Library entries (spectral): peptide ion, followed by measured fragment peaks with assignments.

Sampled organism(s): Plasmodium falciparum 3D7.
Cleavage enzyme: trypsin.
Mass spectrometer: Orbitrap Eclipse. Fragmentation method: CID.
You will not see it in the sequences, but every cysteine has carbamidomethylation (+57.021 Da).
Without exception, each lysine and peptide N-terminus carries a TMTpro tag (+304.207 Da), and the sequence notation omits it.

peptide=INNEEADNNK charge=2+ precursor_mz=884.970
305.214 8 intact tag
388.288 7
390.304 10 a1
418.298 27 b1
451.320 23 y1
532.342 12 b2
565.363 14 y2
635.368 4
646.385 11 b3
647.372 4
662.380 11 y3-NH3
675.386 4
679.406 93 y3
724.375 4
747.431 4 a4
775.427 30 b4
794.433 23 y4
822.489 5
826.949 7
827.478 6
845.491 4
852.746 8
854.460 5
862.461 16
865.470 36 y5
867.450 20
867.945 30
875.965 24 precursor-H2O++
876.458 61 precursor-NH3++
904.470 27 b5
975.506 20 b6
977.492 4 y6-NH3
994.513 28 y6
1037.604 8
1073.507 9 b7-NH3
1090.534 100 b7
1105.544 5 y7-H2O
1123.557 14 y7
1204.576 15 b8
1220.576 5 y8-NH3
1221.647 6
1237.597 16 y8
1301.593 4 b9-NH3
1318.620 20 b9
1334.616 16 y9-NH3
1336.632 9
1351.641 50 y9
1464.724 8
1510.826 5
1511.829 6
1515.834 4
1536.759 7
1539.769 15
1589.780 6
1590.775 13
1591.769 14
1594.783 11
1596.789 12
1606.802 13
1607.798 41
1608.795 57
1611.806 32
1612.809 35
1613.812 50
Posterior probability: 0.99

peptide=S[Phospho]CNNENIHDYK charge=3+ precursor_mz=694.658
253.093 9 internal HD
374.237 9
424.734 6 y4-H2O++
433.739 59 y4++
446.202 10
451.321 41 y1
490.281 10 y5++
494.711 9
503.224 6
547.303 15 y6++
547.804 18 y6++ M+1
559.766 18
603.320 6
606.287 5
614.295 7
614.385 97 y2
614.798 7
619.785 7
620.285 13
628.295 27 b8-H3PO4++
628.796 34 b8-H3PO4++ M+1
636.858 6
645.862 48
646.103 6
650.656 21
668.004 10
668.339 37
670.348 24
670.597 16
677.292 19
677.792 27
683.315 6
685.809 32 b9-H3PO4++
686.310 43 b9-H3PO4++ M+1
711.403 5 y3-H2O
729.412 100 y3
734.797 9 b9++
735.298 15 b9++ M+1
762.353 8 b4-H3PO4
767.341 12 b10-H3PO4++
767.842 21
805.882 6 y10++
806.384 14
816.831 7
866.470 65 y4
867.903 7
869.405 6
878.417 5
891.396 19 b5-H3PO4
903.420 9
903.920 14
905.925 13
911.434 6
911.934 28
912.432 42
914.434 45
914.937 56
963.422 8
989.384 6
1005.439 21 b6-H3PO4
1101.503 6
1118.524 40 b7-H3PO4
1216.499 12 b7
1217.504 12 b7 M+1
Posterior probability: 0.99

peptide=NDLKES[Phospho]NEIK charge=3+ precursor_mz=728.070
305.215 3 intact tag
388.288 5
419.257 4 b1
451.321 38 y1
534.285 31 b2
538.352 5
540.339 11 b4++
564.405 18 y2
604.861 17 b5++
633.778 4
639.372 21 b6-H3PO4++
647.370 5 b3
653.379 7
663.027 4
674.364 8
675.437 5 y3-H2O
678.887 11
679.108 5
683.732 4
699.595 3
701.351 8
701.415 18
703.328 4
703.581 4
703.845 4
707.024 100
710.431 7
711.605 4
714.939 4
719.428 4 y7-H3PO4++
760.915 17 b8-H3PO4++
765.852 5
775.975 27 y8-H3PO4++
807.491 14 y4
809.903 9 b8++
817.457 12 b9-H3PO4++
823.365 4
824.964 14 y8++
833.486 5 y9-H3PO4++
834.874 3
866.446 9 b9++
876.511 8 y5-H3PO4
890.510 6
926.527 4
927.027 7
928.031 12
953.041 4
953.536 13
956.544 15
961.549 5
962.047 43
962.547 68
965.052 45
965.554 74
974.489 3 y5
976.541 3
977.033 6
979.049 4
980.052 4
1004.528 3
1005.549 7 y6-H3PO4
1011.036 8
1011.534 11
1014.041 7
Posterior probability: 0.99